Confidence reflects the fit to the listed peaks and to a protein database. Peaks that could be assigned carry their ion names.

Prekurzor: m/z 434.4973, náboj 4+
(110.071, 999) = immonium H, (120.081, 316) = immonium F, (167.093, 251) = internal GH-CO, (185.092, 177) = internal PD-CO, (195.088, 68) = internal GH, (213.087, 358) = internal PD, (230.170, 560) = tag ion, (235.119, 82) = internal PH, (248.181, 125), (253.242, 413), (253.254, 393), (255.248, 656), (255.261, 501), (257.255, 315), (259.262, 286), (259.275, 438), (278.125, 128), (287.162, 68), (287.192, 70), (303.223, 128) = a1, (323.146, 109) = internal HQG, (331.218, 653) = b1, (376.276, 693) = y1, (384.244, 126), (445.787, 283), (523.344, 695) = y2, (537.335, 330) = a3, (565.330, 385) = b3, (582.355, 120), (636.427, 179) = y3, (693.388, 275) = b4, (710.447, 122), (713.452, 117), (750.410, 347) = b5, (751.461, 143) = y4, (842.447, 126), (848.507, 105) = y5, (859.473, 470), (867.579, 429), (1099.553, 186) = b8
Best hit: (+229.16)-TPHQGHPDIFK(+229.16) (99%)
PTMs: a TMT 6/10/11-plex tag on the N-terminus and a TMT 6/10/11-plex tag on K11
Formula: C74[13C]8H125N19[15N]2O20
Theoretical neutral mass: 1733.9619 Da
Precursor mass error: -1.0 ppm
Matched intensity: 58%
Backbone bonds with an ion: 9 of 10
Protein match: Phospholipase B-like (MGAL_10B035338, A0A8B6CT34)
Species: Mytilus galloprovincialis
Order not shown by the fragments: P2-H3

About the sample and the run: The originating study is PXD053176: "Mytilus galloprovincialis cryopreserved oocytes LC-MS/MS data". The biological source of the sample is Mytilus galloprovincialis. Experimental condition: material: oocytes; multiplexed conditions: seawater control, DMSO 1.5 M, ethylene glycol 1.5 M, each cryoprotectant with flash freezing or monitored slow freezing; fraction: 5. Digested with trypsin. Mass spectrometer used: LTQ Orbitrap Elite.